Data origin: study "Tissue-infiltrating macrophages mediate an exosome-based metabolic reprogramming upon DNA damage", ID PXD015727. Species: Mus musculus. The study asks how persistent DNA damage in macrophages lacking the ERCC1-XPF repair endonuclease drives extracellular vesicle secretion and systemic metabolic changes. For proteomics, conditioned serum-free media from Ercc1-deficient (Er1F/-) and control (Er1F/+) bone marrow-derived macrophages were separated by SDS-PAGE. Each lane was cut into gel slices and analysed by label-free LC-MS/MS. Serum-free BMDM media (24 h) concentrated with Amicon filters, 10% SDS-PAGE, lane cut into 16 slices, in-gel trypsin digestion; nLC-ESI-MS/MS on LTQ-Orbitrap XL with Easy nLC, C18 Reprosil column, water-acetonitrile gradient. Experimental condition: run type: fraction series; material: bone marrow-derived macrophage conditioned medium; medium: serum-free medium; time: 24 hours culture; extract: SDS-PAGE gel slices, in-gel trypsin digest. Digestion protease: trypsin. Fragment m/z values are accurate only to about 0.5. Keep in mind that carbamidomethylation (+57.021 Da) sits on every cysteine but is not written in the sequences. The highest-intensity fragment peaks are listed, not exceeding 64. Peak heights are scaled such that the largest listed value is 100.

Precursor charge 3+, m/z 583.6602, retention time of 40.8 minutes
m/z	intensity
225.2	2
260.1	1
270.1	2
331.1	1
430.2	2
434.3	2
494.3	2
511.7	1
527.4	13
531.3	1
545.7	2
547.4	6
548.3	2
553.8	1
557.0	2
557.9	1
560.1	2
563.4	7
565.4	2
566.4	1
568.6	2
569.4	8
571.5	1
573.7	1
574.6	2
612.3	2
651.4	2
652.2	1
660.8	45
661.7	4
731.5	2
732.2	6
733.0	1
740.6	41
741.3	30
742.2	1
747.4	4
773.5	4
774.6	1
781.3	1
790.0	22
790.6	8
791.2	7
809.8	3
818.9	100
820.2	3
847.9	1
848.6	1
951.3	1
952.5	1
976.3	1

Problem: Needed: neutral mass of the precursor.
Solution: The neutral mass is 1747.959 Da, from (m/z − 1.00728) × 3.

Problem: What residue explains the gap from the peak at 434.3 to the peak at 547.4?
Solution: A gap of 113.1 fits leucine or isoleucine (L/I), residue mass 113.1.

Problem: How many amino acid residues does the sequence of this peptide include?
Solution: It contains 16 residues.

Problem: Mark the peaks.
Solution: y4 at 434.3; y5 +L at 547.4; y7 +LL at 773.5; y12++ at 660.8; y13++ +C at 740.6; y14++ +V at 790.0; y15++ +G at 818.9; b4 at 430.2; b5 +P at 527.4; y5 M+1 at 548.3; y7 M+1 at 774.6

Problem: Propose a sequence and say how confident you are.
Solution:
1. IGVCPSAYKLLLGTEK (confidence 0.99)

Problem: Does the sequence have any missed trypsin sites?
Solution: No cut occurred after K9, so the count is 1.